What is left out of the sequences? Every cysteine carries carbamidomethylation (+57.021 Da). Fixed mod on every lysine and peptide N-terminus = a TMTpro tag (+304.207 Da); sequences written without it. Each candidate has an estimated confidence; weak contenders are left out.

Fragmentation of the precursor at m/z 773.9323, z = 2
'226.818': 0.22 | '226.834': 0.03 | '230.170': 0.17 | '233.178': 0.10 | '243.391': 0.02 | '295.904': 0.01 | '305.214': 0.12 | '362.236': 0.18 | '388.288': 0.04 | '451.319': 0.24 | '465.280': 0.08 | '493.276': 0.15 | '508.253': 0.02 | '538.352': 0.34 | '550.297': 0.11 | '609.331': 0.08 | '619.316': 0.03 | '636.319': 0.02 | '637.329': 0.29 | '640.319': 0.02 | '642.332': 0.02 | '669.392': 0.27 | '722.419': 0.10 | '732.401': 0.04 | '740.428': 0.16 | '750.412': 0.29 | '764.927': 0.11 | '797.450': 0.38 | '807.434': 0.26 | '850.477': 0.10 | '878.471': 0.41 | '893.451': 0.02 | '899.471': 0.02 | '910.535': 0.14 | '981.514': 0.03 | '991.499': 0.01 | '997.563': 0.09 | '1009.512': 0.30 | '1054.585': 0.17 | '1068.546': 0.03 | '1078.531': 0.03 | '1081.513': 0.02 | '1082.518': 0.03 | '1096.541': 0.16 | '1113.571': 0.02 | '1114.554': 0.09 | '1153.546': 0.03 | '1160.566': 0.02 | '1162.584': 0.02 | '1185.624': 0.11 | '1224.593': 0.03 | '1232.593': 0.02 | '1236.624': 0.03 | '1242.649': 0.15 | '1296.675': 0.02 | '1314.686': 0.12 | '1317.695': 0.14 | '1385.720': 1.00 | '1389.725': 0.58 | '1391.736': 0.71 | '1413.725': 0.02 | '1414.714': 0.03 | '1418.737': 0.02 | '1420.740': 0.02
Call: GMGSLGAMSK
Confidence: 99%
Precursor mass error: -0.2 ppm
Matched intensity: 56%
Bonds covered: 9 of 9
Protein match: Inosine-5'-monophosphate dehydrogenase (guaB, Q6MLD1)
Residues: 385-394
Protein's organism: Bdellovibrio bacteriovorus
Precursor neutral mass: 1545.850 Da
Marked peaks:
'226.818': 0.22 [?] | '226.834': 0.03 [?] | '230.170': 0.17 [?] | '233.178': 0.10 [?] | '243.391': 0.02 [?] | '295.904': 0.01 [?] | '305.214': 0.12 [whole tag] | '362.236': 0.18 [b1] | '388.288': 0.04 [?] | '451.319': 0.24 [y1] | '465.280': 0.08 [a2] | '493.276': 0.15 [b2] | '508.253': 0.02 [?] | '538.352': 0.34 [y2] | '550.297': 0.11 [b3] | '609.331': 0.08 [a4] | '619.316': 0.03 [b4-H2O] | '636.319': 0.02 [?] | '637.329': 0.29 [b4] | '640.319': 0.02 [?] | '642.332': 0.02 [?] | '669.392': 0.27 [y3] | '722.419': 0.10 [y4-H2O] | '732.401': 0.04 [b5-H2O] | '740.428': 0.16 [y4] | '750.412': 0.29 [b5] | '764.927': 0.11 [precursor-H2O^2] | '797.450': 0.38 [y5] | '807.434': 0.26 [b6] | '850.477': 0.10 [a7] | '878.471': 0.41 [b7] | '893.451': 0.02 [?] | '899.471': 0.02 [?] | '910.535': 0.14 [y6] | '981.514': 0.03 [a8] | '991.499': 0.01 [b8-H2O] | '997.563': 0.09 [y7] | '1009.512': 0.30 [b8] | '1054.585': 0.17 [y8] | '1068.546': 0.03 [a9] | '1078.531': 0.03 [b9-H2O] | '1081.513': 0.02 [?] | '1082.518': 0.03 [?] | '1096.541': 0.16 [b9] | '1113.571': 0.02 [?] | '1114.554': 0.09 [?] | '1153.546': 0.03 [?] | '1160.566': 0.02 [?] | '1162.584': 0.02 [?] | '1185.624': 0.11 [y9] | '1224.593': 0.03 [?] | '1232.593': 0.02 [?] | '1236.624': 0.03 [?] | '1242.649': 0.15 [?] | '1296.675': 0.02 [?] | '1314.686': 0.12 [?] | '1317.695': 0.14 [?] | '1385.720': 1.00 [?] | '1389.725': 0.58 [?] | '1391.736': 0.71 [?] | '1413.725': 0.02 [?] | '1414.714': 0.03 [?] | '1418.737': 0.02 [?] | '1420.740': 0.02 [?]

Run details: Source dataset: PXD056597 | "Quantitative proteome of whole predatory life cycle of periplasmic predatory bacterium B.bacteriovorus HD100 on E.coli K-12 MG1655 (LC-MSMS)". Sample origin: Bdellovibrio bacteriovorus HD100. Sample details: strain: HD100 and K-12 MG1655; material: cell pellet; genotype: wild type; medium: Ca/HEPES buffer. Cleavage enzyme: trypsin. These spectra were measured on Orbitrap Fusion Lumos.